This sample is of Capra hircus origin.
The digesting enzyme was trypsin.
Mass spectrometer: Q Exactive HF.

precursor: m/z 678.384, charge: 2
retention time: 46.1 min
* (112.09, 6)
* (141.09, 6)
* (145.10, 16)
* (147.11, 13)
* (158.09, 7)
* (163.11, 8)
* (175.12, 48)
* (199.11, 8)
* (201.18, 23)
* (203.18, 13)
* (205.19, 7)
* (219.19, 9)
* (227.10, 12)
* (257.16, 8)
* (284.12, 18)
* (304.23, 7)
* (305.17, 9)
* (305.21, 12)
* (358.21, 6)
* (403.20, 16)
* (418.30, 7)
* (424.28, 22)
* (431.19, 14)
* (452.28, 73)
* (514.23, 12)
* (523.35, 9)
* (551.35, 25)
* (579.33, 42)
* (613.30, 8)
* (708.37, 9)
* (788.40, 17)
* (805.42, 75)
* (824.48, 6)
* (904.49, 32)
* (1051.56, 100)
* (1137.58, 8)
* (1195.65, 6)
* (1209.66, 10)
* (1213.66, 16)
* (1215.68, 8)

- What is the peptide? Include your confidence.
  [iTRAQ8plex]-FVPEGFTVR, probability 99%

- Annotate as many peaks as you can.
  175.12  y1
579.33  y5
708.37  y6
805.42  y7
904.49  y8
452.28  b1
551.35  b2
158.09  y1-NH3
257.16  y2-NH3
358.21  y3-NH3
788.40  y7-NH3
424.28  a1
523.35  a2
199.11  int(PE-CO)
227.10  int(PE)
284.12  int(PEG)
431.19  int(PEGF)
112.09  imm. R-NH3
305.21  cleaved tag

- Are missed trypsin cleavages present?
  Count: 0.